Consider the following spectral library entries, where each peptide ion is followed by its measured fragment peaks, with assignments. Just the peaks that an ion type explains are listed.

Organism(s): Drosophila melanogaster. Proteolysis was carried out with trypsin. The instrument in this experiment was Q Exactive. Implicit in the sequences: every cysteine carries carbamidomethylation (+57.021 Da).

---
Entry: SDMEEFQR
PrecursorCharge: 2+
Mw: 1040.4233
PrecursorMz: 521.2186
mz_values: [104.053, 120.081, 175.071, 175.119, 203.066, 233.096, 261.090, 286.151, 303.178, 316.096, 450.246, 561.281, 579.288, 690.318, 708.330, 839.371]
intensity_values: [83, 17, 32, 27, 37, 16, 17, 11, 5, 10, 57, 6, 100, 15, 96, 76]
annotation: ["M immonium", "F immonium", "a2", "y1", "b2", "int(ME-CO)", "int(ME)", "y2-NH3", "y2", "b3-H2O", "y3", "y4-H2O", "y4", "y5-H2O", "y5", "y6"]
Estimated probability: 99%